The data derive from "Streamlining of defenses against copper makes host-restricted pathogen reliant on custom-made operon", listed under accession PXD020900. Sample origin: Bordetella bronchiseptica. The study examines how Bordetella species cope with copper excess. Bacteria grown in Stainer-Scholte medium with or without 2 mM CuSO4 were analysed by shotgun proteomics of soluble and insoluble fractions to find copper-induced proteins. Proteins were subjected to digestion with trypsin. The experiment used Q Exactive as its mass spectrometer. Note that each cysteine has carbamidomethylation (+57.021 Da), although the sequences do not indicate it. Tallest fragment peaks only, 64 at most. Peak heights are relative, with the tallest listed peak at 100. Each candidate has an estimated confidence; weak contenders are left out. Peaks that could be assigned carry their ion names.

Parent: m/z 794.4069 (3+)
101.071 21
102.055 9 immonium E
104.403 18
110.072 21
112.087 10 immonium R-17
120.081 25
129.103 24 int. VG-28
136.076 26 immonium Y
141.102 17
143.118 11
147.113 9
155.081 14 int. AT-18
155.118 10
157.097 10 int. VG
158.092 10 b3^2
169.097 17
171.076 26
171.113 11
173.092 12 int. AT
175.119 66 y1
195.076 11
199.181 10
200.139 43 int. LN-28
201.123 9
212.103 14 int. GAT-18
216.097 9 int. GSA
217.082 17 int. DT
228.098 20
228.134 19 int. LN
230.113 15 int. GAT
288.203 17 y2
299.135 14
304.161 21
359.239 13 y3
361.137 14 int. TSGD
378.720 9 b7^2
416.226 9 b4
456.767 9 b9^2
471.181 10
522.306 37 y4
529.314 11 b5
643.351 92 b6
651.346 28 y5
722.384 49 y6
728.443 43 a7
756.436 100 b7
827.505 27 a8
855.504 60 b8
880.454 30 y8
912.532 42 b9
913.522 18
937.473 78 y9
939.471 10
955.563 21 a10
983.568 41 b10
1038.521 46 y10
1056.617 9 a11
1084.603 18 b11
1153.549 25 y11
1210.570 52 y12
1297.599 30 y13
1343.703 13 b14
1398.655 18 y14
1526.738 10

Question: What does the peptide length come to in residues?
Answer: A total of 24 residues.

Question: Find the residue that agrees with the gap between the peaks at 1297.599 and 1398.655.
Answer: Gap 101.056: threonine (T), residue mass 101.048.

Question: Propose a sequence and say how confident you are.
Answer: RGTTLNIVGATSGDTGSAAEYALR (prob. 99%)

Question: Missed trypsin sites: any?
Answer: 1, C-terminal to R1.